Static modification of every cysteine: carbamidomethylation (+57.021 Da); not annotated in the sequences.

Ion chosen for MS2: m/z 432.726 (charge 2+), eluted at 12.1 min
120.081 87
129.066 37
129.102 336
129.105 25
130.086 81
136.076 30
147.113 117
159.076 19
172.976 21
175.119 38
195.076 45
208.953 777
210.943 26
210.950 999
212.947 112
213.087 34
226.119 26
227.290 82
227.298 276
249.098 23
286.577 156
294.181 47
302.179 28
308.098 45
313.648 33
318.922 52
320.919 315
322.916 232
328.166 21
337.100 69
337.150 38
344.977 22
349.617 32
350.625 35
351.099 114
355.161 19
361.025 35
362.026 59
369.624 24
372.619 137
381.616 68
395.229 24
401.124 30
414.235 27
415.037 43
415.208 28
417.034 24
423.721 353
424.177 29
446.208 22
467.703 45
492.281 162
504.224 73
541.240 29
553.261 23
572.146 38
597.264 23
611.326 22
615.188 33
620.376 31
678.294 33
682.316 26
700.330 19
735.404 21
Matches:
#1 EDKPTFK, good, 95%
Modifications: none
Chemical formula: C39H61N9O13
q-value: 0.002
Precursor neutral mass: 863.437 Da
Specificity: one end was not made by the enzyme
Order not fixed by the main ion series: none
Fragment assignments: immonium F at 120.081 | y1-18 at 129.102 | y1-17 at 130.086 | y1 at 147.113 | y2 at 294.181 | y5-17^2 at 302.179 | b3-18 at 355.161 | y3 at 395.229 | precursor-18^2 at 423.721 | y4 at 492.281 | b5-18 at 553.261 | y5 at 620.376 | b6-18 at 700.330 | y6 at 735.404

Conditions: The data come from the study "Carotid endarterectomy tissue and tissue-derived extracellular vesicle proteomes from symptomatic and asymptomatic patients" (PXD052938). Sample species: Homo sapiens. Carotid endarterectomy specimens from symptomatic and asymptomatic patients were dissected into the maximally diseased plaque zone and adjacent marginal zones. Extracellular vesicles were isolated from each region and profiled by label-free proteomics alongside a subset of intact tissues. The aim is to see how the plaque vesicle proteome differs by symptom status and tissue region. The digestion used trypsin. Fragmentation was carried out by HCD, with Orbitrap Exploris 480 as the instrument.